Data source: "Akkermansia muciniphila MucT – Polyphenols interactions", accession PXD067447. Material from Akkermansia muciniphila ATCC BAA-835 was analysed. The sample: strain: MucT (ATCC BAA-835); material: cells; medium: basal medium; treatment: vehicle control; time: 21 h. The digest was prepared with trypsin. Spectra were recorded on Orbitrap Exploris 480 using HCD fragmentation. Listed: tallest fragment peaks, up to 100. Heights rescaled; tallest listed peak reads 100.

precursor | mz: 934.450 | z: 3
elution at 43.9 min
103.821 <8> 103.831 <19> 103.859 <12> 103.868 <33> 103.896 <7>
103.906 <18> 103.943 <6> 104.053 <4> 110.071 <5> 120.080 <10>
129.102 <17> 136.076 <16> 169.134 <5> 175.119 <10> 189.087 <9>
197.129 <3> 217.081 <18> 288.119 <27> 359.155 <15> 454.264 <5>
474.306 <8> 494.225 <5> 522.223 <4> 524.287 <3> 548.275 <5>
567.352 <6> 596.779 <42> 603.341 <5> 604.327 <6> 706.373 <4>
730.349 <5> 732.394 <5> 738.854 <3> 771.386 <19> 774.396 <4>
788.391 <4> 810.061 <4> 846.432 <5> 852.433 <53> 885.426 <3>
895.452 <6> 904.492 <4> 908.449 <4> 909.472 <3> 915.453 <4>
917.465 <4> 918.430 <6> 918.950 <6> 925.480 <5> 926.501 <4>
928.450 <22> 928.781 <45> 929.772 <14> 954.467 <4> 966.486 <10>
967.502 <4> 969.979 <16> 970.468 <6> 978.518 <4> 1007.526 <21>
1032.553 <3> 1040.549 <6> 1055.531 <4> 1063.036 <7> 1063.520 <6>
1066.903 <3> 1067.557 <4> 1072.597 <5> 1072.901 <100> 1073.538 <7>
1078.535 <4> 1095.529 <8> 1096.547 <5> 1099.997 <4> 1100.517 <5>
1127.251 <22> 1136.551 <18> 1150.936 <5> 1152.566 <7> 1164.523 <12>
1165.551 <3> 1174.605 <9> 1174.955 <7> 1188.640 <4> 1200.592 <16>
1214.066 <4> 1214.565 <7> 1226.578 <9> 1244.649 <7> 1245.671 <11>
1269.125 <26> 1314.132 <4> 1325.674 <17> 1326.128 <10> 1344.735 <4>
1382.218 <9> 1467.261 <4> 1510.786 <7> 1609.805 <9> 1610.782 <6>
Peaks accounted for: 104.05 (immonium M); 120.08 (immonium F); 136.08 (immonium Y); 175.12 (y1); 359.16 (DKD internal); 474.31 (y4); 548.28 (y9^2+); 596.78 (b9^2+); 603.34 (y5); 730.35 (b12-NH3^2+); 732.39 (y6); 738.85 (b12^2+); 788.39 (b13^2+); 852.43 (y21^3+); 895.45 (y7); 918.43 (b15^2+); 928.45 (precursor-H2O^3+); 928.78 (precursor-NH3^3+); 966.49 (y8); 1078.54 (y18^2+); 1095.53 (y9); 1100.00 (b18^2+); 1164.52 (b19^2+); 1214.07 (b20^2+); 1214.57 (b20^2+ isotope); 1226.58 (y10); 1269.13 (y21-H2O^2+); 1314.13 (b22^2+); 1609.81 (y14)
Possible sequences:
1) MDKDRFRQDLGNVMEAYEEVLSR [high, 99%]
Monoisotopic mass: 2800.3272 Da | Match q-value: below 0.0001 | Observed mass: 2800.328 Da | Residues whose order the peaks leave open: M1-D2, K3-R5, F6-D9, L10-N12, L21-S22